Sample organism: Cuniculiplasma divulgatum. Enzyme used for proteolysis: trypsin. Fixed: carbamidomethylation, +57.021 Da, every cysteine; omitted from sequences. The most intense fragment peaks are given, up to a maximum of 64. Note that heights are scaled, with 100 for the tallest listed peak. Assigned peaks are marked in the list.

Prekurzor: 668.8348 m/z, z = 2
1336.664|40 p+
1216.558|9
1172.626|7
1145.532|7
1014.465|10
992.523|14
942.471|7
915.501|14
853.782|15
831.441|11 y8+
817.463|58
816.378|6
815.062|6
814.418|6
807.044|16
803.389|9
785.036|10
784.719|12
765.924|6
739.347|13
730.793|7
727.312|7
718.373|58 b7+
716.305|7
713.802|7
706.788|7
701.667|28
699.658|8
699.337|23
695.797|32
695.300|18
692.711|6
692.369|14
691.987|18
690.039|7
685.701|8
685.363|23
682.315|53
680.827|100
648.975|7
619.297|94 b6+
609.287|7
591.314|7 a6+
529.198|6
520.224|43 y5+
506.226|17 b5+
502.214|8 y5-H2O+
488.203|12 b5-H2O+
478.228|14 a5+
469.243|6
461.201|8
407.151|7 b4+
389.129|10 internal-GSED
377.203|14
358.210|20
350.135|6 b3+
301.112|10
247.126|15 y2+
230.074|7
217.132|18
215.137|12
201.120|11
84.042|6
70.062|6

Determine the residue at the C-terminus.
Leucine or isoleucine, L/I.

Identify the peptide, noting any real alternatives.
YGEGVLVVGSEDL (99%)

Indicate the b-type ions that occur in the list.
b3, b4, b5, b6 and b7.